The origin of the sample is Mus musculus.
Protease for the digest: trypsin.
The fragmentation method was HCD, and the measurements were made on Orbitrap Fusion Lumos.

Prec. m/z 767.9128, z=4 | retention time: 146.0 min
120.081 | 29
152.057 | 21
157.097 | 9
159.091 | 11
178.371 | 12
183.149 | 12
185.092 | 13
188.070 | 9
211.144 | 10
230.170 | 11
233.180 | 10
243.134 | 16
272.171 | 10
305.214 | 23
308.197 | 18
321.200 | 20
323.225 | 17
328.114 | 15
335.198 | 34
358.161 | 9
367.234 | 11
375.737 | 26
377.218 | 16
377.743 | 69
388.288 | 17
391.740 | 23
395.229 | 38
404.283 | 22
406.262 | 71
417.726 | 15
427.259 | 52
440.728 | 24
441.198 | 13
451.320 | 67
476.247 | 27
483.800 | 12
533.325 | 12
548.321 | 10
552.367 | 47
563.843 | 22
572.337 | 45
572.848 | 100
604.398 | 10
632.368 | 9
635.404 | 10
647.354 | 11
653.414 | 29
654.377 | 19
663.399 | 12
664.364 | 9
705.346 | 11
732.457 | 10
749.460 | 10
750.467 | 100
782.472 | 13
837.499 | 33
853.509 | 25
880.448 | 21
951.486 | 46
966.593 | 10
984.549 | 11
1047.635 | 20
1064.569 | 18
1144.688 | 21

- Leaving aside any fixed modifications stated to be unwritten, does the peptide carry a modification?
  Yes, the peptide carries a TMTpro tag on the N-terminus, phosphorylation on S3 and a TMTpro tag on K23.

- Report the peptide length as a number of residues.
  Residues: 23.

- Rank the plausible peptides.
  [+304.2071]-TPS[+79.9663]PLALEDTVELSSPPLSPTTK[+304.2071] (0.99)

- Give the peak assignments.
    451.320 y1
  552.367 y2
  653.414 y3
  750.467 y4
  375.737 y4²⁺
  837.499 y5
  1047.635 y7
  1144.688 y8
  572.848 y8²⁺
  406.262 b1
  880.448 b5
  951.486 b6
  1064.569 b7
  635.404 y3-H2O
  732.457 y4-H2O
  563.843 y8-H2O²⁺
  572.337 b3-H3PO4
  782.472 b5-H3PO4
  853.509 b6-H3PO4
  966.593 b7-H3PO4
  157.097 SP-CO internal
  183.149 PL-CO internal
  185.092 SP internal
  211.144 PL internal
  243.134 LE internal
  308.197 PPL internal
  358.161 LED internal
  395.229 SPPL internal
  305.214 whole tag

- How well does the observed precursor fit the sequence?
  Referenced to the computed m/z of 767.9130, the error is -0.2 ppm.

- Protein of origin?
  Lymphocyte-specific protein 1 (Lsp1, P19973), residues 166 to 188.